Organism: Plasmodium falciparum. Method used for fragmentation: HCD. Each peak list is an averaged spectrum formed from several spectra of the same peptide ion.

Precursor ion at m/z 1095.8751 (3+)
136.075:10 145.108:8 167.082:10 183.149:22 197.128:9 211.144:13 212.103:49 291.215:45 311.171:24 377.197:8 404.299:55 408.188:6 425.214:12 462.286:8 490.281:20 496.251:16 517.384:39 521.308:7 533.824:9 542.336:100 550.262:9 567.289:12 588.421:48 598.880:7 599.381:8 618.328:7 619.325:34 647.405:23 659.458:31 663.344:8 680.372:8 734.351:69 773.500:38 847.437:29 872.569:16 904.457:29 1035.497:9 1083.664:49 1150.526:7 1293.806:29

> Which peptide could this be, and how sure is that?
(+144.10)-TMLEDLGMDDEGDDDPVPLPNVNAAILK(+144.10) - very high, 99%

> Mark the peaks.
{"whole tag": 145.108, "internal-PL-CO": 183.149, "internal-PV": 197.128, "internal-PL": 211.144, "internal-PN": 212.103, "y1": 291.215, "internal-PNV": 311.171, "b2": 377.197, "y2": 404.299, "internal-PNVN": 425.214, "a3": 462.286, "b3": 490.281, "internal-PNVNA": 496.251, "y3": 517.384, "internal-PLPNV": 521.308, "y9-NH3 2+": 533.824, "y9 2+": 542.336, "internal-PNVNAA": 567.289, "y4": 588.421, "y10 2+": 598.880, "y10 2+ M+1": 599.381, "b4": 619.325, "y11 2+": 647.405, "y5": 659.458, "b5": 734.351, "y6": 773.500, "b6": 847.437, "y7": 872.569, "b7": 904.457, "b8": 1035.497, "y9": 1083.664, "b9": 1150.526, "y11": 1293.806}

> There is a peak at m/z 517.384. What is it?
Peak m/z 517.384 -> y3: the last 3 residues (ILK), charge 1+.

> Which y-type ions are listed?
y1, y2, y3, y4, y5, y6, y7, y9, y10 and y11.